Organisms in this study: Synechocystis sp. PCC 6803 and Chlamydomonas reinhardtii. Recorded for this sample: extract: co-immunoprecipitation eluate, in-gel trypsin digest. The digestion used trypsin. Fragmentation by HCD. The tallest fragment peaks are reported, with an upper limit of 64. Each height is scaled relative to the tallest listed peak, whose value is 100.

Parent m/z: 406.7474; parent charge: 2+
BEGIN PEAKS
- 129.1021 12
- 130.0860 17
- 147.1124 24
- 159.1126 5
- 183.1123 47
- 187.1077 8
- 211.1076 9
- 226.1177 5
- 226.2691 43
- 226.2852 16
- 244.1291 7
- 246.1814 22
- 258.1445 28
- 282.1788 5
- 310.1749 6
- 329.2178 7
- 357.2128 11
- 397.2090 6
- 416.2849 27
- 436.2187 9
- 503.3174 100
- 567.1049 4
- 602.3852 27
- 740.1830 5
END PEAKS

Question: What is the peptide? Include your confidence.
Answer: [Gln->pyro-Glu]-QVVSGLVK (prob. 0.99)

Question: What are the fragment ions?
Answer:
147.1124	y1
246.1814	y2
416.2849	y4
503.3174	y5
602.3852	y6
211.1076	b2
310.1749	b3
397.2090	b4
129.1021	y1-H2O
130.0860	y1-NH3
436.2187	b5-H2O
183.1123	a2
282.1788	a3
159.1126	internal-VS-CO
187.1077	internal-VS
226.1177	internal-VSG-H2O
244.1291	internal-VSG
258.1445	internal-SGL
357.2128	internal-VSGL

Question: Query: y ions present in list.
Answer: y1, y2, y4, y5 and y6.